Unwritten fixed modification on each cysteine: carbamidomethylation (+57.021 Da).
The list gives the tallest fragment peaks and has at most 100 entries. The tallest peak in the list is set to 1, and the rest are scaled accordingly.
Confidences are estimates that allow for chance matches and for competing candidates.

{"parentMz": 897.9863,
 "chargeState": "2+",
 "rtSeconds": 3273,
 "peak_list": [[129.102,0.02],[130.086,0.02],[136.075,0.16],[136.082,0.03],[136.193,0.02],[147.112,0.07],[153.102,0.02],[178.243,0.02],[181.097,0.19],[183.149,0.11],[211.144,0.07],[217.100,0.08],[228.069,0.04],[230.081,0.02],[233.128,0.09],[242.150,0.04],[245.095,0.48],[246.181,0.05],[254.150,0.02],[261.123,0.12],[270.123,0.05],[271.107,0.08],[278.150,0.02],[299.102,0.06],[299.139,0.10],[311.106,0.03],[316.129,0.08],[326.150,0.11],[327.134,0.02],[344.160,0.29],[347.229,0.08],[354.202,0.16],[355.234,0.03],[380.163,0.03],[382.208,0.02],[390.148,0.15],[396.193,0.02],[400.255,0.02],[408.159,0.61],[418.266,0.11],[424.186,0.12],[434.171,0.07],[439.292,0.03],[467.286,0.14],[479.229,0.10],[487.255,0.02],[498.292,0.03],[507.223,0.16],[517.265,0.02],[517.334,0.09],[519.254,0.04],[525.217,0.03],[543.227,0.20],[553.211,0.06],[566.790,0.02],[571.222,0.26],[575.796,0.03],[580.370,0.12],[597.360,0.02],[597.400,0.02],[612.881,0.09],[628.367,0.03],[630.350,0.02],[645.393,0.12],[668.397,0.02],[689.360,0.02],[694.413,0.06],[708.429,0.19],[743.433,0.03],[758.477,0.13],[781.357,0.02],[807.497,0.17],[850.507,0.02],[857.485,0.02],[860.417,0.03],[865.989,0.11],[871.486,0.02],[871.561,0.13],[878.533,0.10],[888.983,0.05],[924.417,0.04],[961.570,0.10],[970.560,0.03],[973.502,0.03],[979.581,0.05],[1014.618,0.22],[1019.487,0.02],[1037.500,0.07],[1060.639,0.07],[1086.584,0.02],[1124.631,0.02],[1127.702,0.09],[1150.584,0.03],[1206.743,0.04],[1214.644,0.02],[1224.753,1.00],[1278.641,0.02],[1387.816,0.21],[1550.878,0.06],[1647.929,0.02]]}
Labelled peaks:
147.11 y1
246.18 y2
347.23 y3
418.27 y4
517.33 y5
645.39 y6
758.48 y7
871.56 y8
1014.62 y9
1127.70 y10
1224.75 y11
612.88 y11^2
1387.82 y12
694.41 y12^2
1550.88 y13
1647.93 y14
245.10 b2
408.16 b3
571.22 b4
781.36 b6
924.42 b7
1037.50 b8
1150.58 b9
1278.64 b10
129.10 y1-H2O
130.09 y1-NH3
400.26 y4-H2O
628.37 y6-NH3
1206.74 y11-H2O
181.10 b2-CH4SO
344.16 b3-CH4SO
390.15 b3-H2O
507.22 b4-CH4SO
553.21 b4-H2O
860.42 b7-CH4SO
973.50 b8-CH4SO
1019.49 b8-H2O
1086.58 b9-CH4SO
1214.64 b10-CH4SO
217.10 a2
380.16 a3
543.23 a4
865.99 precursor-CH4SO^2
888.98 precursor-H2O^2
183.15 int. PI-CO
211.14 int. PI
233.13 int. PY-CO
242.15 int. LQ
261.12 int. PY
299.14 int. YY-CO
327.13 int. YY
354.20 int. PIE[+14.0157]
355.23 int. LLQ
424.19 int. PYY
467.29 int. PIE[+14.0157]L
498.29 int. E[+14.0157]LLQ
517.27 int. YPIE[+14.0157]
580.37 int. PIE[+14.0157]LL
708.43 int. PIE[+14.0157]LLQ
136.08 immonium Y
Top candidate: M[+15.9949]PYYPIE[+14.0157]LLQVATVK, 45%; else M[+15.9949]PYYPLE[+14.0157]LLQVATVK, 45%

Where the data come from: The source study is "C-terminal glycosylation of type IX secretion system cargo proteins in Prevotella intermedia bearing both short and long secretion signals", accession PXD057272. Derived from Prevotella intermedia ATCC 25611 = DSM 20706. Recorded for this sample: strain: ATCC 25611; medium: brain-heart infusion and tryptic soy broth with hemin, vitamin K and cysteine; time: 24 h growth. Digest: trypsin. Measured on Orbitrap Fusion Lumos (HCD).